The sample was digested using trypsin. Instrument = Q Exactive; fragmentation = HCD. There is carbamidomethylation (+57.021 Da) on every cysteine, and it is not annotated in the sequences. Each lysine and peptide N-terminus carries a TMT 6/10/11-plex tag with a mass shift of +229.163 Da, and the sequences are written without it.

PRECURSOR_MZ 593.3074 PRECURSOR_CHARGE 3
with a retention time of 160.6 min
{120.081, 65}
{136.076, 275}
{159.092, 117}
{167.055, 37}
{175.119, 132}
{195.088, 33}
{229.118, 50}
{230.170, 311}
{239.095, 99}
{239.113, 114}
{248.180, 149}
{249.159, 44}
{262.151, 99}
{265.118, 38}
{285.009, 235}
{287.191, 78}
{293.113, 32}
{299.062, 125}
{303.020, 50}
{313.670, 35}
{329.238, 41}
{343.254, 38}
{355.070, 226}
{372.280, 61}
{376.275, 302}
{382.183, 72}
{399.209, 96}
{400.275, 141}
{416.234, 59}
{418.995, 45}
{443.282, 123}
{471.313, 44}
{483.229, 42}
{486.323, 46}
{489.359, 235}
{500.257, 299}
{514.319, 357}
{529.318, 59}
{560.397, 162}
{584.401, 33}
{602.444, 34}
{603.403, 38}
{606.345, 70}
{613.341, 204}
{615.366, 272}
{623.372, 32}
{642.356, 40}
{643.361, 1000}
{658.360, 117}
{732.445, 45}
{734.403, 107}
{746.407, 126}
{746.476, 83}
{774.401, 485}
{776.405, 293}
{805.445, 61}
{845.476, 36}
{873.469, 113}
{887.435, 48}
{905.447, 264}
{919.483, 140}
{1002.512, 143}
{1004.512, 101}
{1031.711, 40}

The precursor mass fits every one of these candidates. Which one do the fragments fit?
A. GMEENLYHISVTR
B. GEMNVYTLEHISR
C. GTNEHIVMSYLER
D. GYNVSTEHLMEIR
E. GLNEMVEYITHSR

It is E, GLNEMVEYITHSR. Matched b and y fragment ions: 2 for A, 4 for B, 2 for C, 2 for D and 15 for E.

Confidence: 99%
Marked peaks: b4 (643.361), b5 (774.401), b3 (514.319), cleaved tag (230.170), y4 (500.257), y6 (776.405), imm. Y (136.076), a4 (615.366), y7 (905.447), y5 (613.341), b7 (1002.512), b2 (400.275), y1 (175.119), a5 (746.407), int TH (239.113), b6 (873.469), y8 (1004.512), y2 (262.151), y3 (399.209), b1 (287.191), y3-NH3 (382.183), a2 (372.280), int VE (229.118), y7-H2O (887.435), a3 (486.323), y4-NH3 (483.229), int EY-CO (265.118), a6 (845.476), int EY (293.113)